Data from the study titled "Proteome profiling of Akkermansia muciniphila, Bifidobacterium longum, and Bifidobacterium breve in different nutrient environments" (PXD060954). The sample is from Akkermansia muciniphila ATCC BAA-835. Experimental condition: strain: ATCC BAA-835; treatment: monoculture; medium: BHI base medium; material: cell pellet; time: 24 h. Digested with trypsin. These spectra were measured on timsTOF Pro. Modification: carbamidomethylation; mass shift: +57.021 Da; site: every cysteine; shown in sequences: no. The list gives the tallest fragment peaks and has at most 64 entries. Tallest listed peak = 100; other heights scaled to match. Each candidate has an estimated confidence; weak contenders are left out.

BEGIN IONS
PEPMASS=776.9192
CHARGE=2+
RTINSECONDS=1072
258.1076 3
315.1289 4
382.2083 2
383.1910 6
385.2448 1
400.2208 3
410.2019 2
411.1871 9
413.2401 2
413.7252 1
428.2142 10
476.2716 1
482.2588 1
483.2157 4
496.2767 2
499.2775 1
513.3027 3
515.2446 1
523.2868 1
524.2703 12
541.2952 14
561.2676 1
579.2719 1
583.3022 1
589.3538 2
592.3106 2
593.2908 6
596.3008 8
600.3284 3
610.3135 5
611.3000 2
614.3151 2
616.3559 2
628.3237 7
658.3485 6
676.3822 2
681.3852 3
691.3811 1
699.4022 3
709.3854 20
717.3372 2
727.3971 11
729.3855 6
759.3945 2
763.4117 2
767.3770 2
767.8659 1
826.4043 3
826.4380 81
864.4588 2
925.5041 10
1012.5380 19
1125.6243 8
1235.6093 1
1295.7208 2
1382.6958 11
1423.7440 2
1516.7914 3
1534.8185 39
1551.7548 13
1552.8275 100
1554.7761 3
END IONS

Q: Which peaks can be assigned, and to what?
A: {"y6": 658.35, "y7": 729.39, "y8": 826.44, "y8^2": 413.73, "y9": 925.50, "y10": 1012.54, "y11": 1125.62, "y13": 1295.72, "b2": 258.11, "b3": 315.13, "b4": 428.21, "b5": 541.30, "b6": 628.32, "b7": 727.40, "b4-H2O": 410.20, "b4-NH3": 411.19, "b5-H2O": 523.29, "b5-NH3": 524.27, "b6-H2O": 610.31, "b6-NH3": 611.30, "b7-H2O": 709.39, "a5": 513.30, "a6": 600.33, "a7": 699.40, "precursor": 1552.83, "int. EGLL": 413.24}

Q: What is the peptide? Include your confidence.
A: QEGLLSVPAGPETVR - almost certain, 99%
Probably mixed in: GLFQDQTSSLSEIK (2+), giving y4 476.27, b5 561.27, y5 589.35, y6 676.38, y7 763.41, y8 864.46, y11 1235.61